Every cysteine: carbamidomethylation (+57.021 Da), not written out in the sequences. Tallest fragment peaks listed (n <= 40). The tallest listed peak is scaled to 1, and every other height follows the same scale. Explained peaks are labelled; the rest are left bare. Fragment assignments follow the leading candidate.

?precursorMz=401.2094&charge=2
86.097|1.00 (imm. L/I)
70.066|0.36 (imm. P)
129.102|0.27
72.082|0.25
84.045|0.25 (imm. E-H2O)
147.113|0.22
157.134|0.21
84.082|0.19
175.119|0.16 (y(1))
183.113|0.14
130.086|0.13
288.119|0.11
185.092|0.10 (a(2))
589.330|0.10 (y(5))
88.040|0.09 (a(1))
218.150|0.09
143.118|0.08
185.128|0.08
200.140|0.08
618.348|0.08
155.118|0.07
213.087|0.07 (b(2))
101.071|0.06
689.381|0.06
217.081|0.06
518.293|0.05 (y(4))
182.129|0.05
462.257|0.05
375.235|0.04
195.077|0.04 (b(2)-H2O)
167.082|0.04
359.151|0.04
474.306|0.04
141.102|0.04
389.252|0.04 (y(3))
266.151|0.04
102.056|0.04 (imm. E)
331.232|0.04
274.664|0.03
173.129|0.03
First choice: DPAETLR (95%)
Modifications: none
Calculated monoisotopic mass: 800.4028 Da
Error: +1.8 ppm
Matched intensity: 47%
Backbone bonds with an ion: 4 of 6
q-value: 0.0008
Protein: CN hydrolase domain-containing protein (NIT1, A0ABI7YBL3)
Species: Felis catus
Observed mass: 800.404 Da
Residues the ladder does not order: D1-P2, T5-L6

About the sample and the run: Taxon: Felis catus. Recorded for this sample: material: brain tissue; health: healthy. Digestion was done with trypsin. Acquisition details: instrument Q Exactive HF, fragmentation HCD.